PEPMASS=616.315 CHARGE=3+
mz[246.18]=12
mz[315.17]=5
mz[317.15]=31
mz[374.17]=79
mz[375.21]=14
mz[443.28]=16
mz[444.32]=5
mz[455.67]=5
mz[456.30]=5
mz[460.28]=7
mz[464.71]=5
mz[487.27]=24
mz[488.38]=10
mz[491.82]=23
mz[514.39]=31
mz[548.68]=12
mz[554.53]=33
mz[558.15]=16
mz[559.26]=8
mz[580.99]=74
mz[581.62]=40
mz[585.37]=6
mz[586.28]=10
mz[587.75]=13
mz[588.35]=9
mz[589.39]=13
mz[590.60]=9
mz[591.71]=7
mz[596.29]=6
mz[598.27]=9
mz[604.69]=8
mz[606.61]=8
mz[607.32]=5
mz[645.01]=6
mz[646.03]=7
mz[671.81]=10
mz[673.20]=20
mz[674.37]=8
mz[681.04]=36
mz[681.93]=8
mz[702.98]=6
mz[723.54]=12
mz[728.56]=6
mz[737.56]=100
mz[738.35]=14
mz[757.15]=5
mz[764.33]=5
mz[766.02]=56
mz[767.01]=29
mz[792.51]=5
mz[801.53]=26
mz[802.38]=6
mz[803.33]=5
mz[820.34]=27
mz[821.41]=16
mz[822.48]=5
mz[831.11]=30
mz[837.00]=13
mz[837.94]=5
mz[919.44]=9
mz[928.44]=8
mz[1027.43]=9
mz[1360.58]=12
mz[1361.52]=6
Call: SVQGADPSSVVFDAIGAAR
How sure: firm
Also possible: none
PTMs: none; Backbone bonds with an ion: 12 of 18; Taxon: Eubacterium limosum; Measured neutral mass: 1845.923 Da
Ions assigned: [(246.18, "y2"), (315.17, "b3"), (317.15, "y3"), (374.17, "y4"), (375.21, "y4 isotope"), (443.28, "b5"), (444.32, "b5 isotope"), (455.67, "b10-H2O++"), (460.28, "y9++"), (464.71, "b10++"), (487.27, "y5"), (488.38, "y5 isotope"), (514.39, "b11++"), (558.15, "b6"), (587.75, "b12++ or y12-H2O++"), (671.81, "b14-H2O++"), (673.20, "y7"), (674.37, "y7 isotope"), (681.04, "b14++"), (702.98, "y14++"), (737.56, "b15++"), (766.02, "b16++"), (792.51, "b17-H2O++"), (801.53, "b17++"), (820.34, "y8"), (821.41, "y8 isotope"), (831.11, "y17++"), (837.00, "b18++"), (919.44, "y9"), (928.44, "b10"), (1027.43, "b11"), (1360.58, "b14"), (1361.52, "b14 isotope")]

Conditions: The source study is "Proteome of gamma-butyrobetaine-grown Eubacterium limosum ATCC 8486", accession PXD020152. This one is from Eubacterium limosum. Recorded for this sample: strain: ATCC 8486; genome: CP019962.1; material: cells; treatment: gamma-butyrobetaine as growth substrate; dose: 50 mM; medium: defined anaerobic low salt medium. The protease here was trypsin. Acquisition was done on Orbitrap Fusion. Expect fragment mass errors of up to 0.5 m/z.